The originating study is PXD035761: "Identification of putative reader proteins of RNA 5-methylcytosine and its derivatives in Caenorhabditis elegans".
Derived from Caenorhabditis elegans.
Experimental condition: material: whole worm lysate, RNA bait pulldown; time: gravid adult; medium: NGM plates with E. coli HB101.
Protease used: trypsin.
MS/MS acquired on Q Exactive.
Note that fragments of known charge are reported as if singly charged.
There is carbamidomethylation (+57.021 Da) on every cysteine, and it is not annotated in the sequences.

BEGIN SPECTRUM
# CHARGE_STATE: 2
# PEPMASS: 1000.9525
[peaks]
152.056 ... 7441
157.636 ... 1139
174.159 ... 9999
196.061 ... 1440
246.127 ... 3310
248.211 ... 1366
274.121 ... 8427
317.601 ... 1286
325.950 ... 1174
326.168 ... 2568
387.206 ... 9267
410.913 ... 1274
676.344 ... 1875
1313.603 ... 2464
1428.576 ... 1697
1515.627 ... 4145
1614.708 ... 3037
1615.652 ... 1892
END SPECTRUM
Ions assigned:
676.344  y5+
1428.576  y11+
1515.627  y12+ +S
1614.708  y13+ +V
274.121  b2+ +CL
387.206  b3+ +I
246.127  a2+
Interpretation: CLIVSYDEETDEIQMR
Estimated confidence: 0.90
PTMs: only the fixed ones | Molecular formula: C83H133N21O32S2 | Error: +1.9 ppm | Intensity explained: 50% | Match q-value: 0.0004 | Organism: Caenorhabditis elegans